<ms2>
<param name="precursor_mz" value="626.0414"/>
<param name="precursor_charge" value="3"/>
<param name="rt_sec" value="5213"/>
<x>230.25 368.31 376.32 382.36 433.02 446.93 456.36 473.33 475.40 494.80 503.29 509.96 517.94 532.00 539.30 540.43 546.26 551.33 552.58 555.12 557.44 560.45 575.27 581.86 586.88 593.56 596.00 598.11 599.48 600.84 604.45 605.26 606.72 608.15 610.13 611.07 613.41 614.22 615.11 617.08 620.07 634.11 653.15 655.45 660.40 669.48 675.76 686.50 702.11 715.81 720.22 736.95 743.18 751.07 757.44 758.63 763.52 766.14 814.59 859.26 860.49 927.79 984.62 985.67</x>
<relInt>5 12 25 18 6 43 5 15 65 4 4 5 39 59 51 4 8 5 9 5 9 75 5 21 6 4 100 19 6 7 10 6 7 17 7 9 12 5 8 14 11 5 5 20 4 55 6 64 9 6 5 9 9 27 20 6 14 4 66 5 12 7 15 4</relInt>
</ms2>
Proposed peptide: (tmt)-ILK(ac)HEGLGAFYK(tmt)
Certainty: secure, 99%
Calculated mass: 1875.1024 Da | Share of listed intensity explained: 68% | Species: Homo sapiens | Order not fixed by the main ion series: I1-L2, K3-H4
Fragment assignments: 376.32 -> y1, 382.36 -> b4²⁺, 446.93 -> b5²⁺ or b10³⁺, 456.36 -> b2, 475.40 -> b6²⁺, 532.00 -> b7²⁺, 539.30 -> y2, 540.43 -> y2 iso1, 557.44 -> y8²⁺, 560.45 -> b8²⁺, 596.00 -> b9²⁺, 617.08 -> y9-H2O²⁺, 620.07 -> precursor-H2O³⁺, 669.48 -> b10²⁺, 686.50 -> y3, 702.11 -> y10-H2O²⁺, 751.07 -> b11²⁺, 757.44 -> y4, 758.63 -> y4 iso1, 763.52 -> b4, 814.59 -> y5, 984.62 -> y7, 985.67 -> y7 iso1

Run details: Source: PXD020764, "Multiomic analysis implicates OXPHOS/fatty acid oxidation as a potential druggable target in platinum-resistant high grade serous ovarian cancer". Material from Homo sapiens was analysed. The peptides result from digestion with trypsin. For these measurements the instrument was Orbitrap Fusion and fragmentation was done by CID. Low-resolution MS/MS; allow 0.5 m/z on fragment masses.